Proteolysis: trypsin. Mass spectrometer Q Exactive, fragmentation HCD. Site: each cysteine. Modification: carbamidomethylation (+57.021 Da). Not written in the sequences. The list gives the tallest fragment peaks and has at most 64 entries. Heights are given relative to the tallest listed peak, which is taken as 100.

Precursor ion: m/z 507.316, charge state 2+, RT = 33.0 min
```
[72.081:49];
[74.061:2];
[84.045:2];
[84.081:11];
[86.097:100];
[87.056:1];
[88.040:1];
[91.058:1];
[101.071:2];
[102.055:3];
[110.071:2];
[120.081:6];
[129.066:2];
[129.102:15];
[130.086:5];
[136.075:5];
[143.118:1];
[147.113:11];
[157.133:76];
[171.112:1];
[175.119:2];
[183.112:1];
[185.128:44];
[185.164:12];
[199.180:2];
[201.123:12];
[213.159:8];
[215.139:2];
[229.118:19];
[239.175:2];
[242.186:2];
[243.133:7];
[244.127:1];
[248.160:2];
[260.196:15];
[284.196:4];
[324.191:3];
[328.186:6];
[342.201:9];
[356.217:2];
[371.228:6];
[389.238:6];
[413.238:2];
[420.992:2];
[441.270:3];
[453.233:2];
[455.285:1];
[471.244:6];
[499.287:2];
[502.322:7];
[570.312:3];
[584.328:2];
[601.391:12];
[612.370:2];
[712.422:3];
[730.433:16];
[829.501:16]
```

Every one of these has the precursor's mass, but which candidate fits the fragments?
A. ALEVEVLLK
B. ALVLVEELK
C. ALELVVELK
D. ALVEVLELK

D, i.e. ALVEVLELK. Count the b and y ions that match: 6 for A, 7 for B, 5 for C and 10 for D.

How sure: 99%
Ion assignments:
147.113	y1
260.196	y2
389.238	y3
502.322	y4
601.391	y5
730.433	y6
829.501	y7
185.128	b2
284.196	b3
413.238	b4
129.102	y1-H2O
130.086	y1-NH3
242.186	y2-H2O
371.228	y3-H2O
712.422	y6-H2O
157.133	a2
185.164	internal LV-CO
201.123	internal VE-CO
213.159	internal LV
215.139	internal LE-CO
229.118	internal VE
243.133	internal LE
324.191	internal LVE-H2O
328.186	internal VEV
342.201	internal LVE
356.217	internal LEL
441.270	internal LVEV
455.285	internal VLEL
471.244	internal EVLE
72.081	imm(V)
84.045	imm(E-H2O)
84.081	imm(K-NH3)
86.097	imm(L/I)
102.055	imm(E)